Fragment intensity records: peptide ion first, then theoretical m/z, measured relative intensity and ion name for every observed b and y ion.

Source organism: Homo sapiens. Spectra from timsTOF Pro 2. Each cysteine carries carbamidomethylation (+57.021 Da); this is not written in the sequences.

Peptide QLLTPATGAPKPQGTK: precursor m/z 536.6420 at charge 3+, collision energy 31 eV
530.293; 100 = y5
755.441; 54 = y7
442.253; 41 = y9^2
576.822; 41 = y12^2
492.777; 39 = y10^2
456.282; 38 = b4
528.296; 38 = y11^2
658.388; 37 = y6
984.547; 33 = y10
624.372; 28 = b6
627.346; 26 = y13^2
355.234; 17 = b3
1152.637; 16 = y12
553.334; 9 = b5
883.500; 9 = y9
378.224; 8 = y7^2
539.816; 7 = b11^2

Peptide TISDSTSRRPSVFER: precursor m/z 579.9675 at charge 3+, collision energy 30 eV
762.382; 100 = y13^2
367.695; 96 = y6^2
445.746; 79 = y7^2
782.392; 60 = b14^2
502.760; 58 = b9^2
550.298; 46 = y4
734.383; 38 = y6
451.230; 32 = y3
644.336; 32 = b12^2
661.352; 27 = y11^2
617.836; 12 = y10^2

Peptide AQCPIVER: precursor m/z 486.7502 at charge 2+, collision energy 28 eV
613.367; 100 = y5
773.397; 50 = y6
403.230; 31 = y3
360.134; 28 = b3
304.162; 16 = y2
901.456; 14 = y7
516.314; 6 = y4

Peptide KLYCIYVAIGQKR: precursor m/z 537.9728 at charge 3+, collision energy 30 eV
301.193; 100 = y5^2
336.711; 79 = y6^2
841.428; 79 = b6
678.364; 78 = b5
601.378; 69 = y5
940.496; 64 = b7
1047.631; 62 = y9
386.245; 59 = y7^2
672.415; 56 = y6
488.294; 54 = y4
771.484; 54 = y7
431.272; 53 = y3
719.400; 49 = b12^2
467.777; 30 = y8^2
524.319; 29 = y9^2
565.280; 23 = b4
655.352; 12 = b11^2

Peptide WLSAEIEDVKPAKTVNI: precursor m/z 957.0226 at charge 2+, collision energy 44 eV
829.409; 100 = b7
1213.679; 96 = y11
446.261; 87 = y4
742.446; 64 = y7
870.541; 49 = y8
574.356; 27 = y5
1568.832; 24 = b14
1613.875; 24 = y15
587.282; 22 = b5
1084.636; 22 = y10

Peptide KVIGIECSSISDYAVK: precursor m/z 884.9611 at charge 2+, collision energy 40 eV
882.457; 100 = y8
341.255; 98 = b3
969.489; 96 = y9
887.466; 94 = b8
480.282; 78 = y4
1129.519; 78 = y10
228.171; 67 = b2
640.403; 54 = b6
1258.562; 48 = y11
595.309; 46 = y5
682.341; 43 = y6
1523.741; 41 = b14
511.360; 37 = b5
317.218; 20 = y3
398.276; 20 = b4
1174.614; 19 = b11
1428.667; 19 = y13

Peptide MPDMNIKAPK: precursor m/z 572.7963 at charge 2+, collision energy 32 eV
315.203; 100 = y3
244.166; 94 = y2
556.382; 89 = y5
801.465; 83 = y7
670.425; 79 = y6
916.492; 70 = y8
443.298; 66 = y4
901.427; 54 = b8
1013.545; 52 = y9
344.127; 49 = b3
702.295; 35 = b6
589.211; 30 = b5

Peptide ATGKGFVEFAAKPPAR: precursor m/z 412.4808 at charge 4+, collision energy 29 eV
440.262; 100 = y4
343.209; 89 = y3
639.394; 69 = y6
986.542; 60 = y9
710.431; 47 = y7
429.253; 18 = y8^2
568.357; 16 = y5